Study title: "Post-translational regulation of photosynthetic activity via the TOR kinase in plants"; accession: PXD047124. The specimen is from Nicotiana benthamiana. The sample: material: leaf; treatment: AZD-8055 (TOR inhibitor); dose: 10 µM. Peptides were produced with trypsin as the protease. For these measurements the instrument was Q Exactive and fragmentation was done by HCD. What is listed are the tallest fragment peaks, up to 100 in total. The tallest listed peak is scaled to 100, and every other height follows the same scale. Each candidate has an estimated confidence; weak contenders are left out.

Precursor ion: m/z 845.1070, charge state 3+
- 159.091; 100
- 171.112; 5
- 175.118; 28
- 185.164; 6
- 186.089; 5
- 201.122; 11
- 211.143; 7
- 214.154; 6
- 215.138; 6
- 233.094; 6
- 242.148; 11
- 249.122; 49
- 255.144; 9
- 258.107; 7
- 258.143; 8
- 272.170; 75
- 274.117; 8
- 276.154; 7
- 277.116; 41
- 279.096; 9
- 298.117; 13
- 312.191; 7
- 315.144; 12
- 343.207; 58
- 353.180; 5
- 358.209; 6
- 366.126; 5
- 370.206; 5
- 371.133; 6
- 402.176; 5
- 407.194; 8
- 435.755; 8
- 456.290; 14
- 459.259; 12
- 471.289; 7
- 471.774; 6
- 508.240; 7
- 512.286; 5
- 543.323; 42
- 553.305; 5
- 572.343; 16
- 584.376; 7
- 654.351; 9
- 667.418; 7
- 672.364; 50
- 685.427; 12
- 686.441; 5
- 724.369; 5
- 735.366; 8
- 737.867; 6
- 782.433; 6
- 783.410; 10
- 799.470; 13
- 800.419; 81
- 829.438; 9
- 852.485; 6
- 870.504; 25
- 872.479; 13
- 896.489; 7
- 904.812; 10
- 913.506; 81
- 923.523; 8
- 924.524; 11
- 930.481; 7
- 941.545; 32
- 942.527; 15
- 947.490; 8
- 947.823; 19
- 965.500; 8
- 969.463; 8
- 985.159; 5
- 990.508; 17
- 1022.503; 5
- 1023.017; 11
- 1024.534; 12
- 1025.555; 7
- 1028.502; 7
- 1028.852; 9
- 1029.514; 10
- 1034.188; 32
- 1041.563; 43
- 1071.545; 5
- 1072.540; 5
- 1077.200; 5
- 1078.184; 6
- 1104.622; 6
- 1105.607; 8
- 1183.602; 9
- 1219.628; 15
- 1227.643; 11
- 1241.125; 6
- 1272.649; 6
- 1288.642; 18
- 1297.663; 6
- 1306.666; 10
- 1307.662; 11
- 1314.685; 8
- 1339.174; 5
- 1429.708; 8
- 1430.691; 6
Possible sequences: {"TPLFLLNAAYDSWQLQESLAPR": 0.99}
PTMs: none
Monoisotopic mass: 2532.3013 Da
Error: -0.8 ppm
Explained intensity: 66%
Annotated peaks:
m/z 159.091: immonium W
m/z 171.112: a2
m/z 175.118: y1
m/z 201.122: internal-SL
m/z 211.143: internal-PL
m/z 214.154: internal-QL-28
m/z 242.148: internal-QL
m/z 255.144: y2-17
m/z 258.107: internal-QE
m/z 272.170: y2
m/z 274.117: internal-SW
m/z 279.096: internal-YD
m/z 312.191: b3
m/z 315.144: internal-WQ
m/z 343.207: y3
m/z 358.209: internal-PLF
m/z 366.126: internal-YDS
m/z 370.206: internal-QLQ
m/z 402.176: internal-SWQ
m/z 456.290: y4
m/z 459.259: b4
m/z 512.286: y9-18^2
m/z 543.323: y5
m/z 572.343: b5
m/z 584.376: internal-PLFLL
m/z 654.351: y6-18
m/z 667.418: b6-18
m/z 672.364: y6
m/z 685.427: b6
m/z 782.433: b7-17
m/z 799.470: b7
m/z 800.419: y7
m/z 852.485: b8-18
m/z 870.504: b8
m/z 896.489: y8-17
m/z 913.506: y8
m/z 923.523: b9-18
m/z 924.524: b9-17
m/z 941.545: b9
m/z 1024.534: y9-17
m/z 1029.514: y18-17^2
m/z 1041.563: y9
m/z 1219.628: b11
m/z 1227.643: y10
m/z 1288.642: b12-18
m/z 1306.666: b12
m/z 1307.662: b12+i
m/z 1314.685: y11
m/z 1429.708: y12